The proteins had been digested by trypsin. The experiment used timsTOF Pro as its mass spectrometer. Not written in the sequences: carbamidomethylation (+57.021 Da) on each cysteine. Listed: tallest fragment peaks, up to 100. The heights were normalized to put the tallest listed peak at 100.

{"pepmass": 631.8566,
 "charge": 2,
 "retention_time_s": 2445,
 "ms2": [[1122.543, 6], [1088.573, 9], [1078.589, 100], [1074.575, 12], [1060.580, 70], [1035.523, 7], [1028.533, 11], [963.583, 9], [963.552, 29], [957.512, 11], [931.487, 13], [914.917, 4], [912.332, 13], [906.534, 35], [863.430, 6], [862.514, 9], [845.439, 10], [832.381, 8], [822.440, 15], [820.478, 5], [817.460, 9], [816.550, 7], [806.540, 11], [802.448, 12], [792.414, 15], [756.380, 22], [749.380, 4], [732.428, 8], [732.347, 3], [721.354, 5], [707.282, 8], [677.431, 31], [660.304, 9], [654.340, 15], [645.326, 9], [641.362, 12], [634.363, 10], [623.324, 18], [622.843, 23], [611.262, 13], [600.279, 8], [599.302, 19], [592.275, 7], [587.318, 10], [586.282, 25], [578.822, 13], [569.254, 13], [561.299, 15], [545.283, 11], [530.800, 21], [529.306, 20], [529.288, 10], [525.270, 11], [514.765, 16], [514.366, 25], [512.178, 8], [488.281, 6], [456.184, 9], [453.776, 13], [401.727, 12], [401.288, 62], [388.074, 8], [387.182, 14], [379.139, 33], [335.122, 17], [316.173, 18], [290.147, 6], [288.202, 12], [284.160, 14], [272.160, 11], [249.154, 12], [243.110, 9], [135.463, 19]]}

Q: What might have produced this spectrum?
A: ALDGTQYILIR - very high, 99%

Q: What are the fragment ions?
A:
272.16 → a3
288.20 → y2
401.29 → y3
453.78 → y7(2+)
514.37 → y4
530.80 → y9-18(2+)
569.25 → b6-17
586.28 → b6
622.84 → precursor-18(2+)
677.43 → y5
906.53 → y7
957.51 → b9-18
963.55 → y8
1060.58 → y9-18
1078.59 → y9

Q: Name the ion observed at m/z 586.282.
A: m/z 586.282 is due to b6, that is, the first 6 residues (ALDGTQ), charge 1+.

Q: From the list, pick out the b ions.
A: b6.

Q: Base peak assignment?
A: The ion observed at m/z 1078.589 is y9. It represents the last 9 residues (DGTQYILIR), charge 1+.

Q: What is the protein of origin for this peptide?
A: Large ribosomal subunit protein bL9 (rplI, B8GVN4), residues 71 to 81.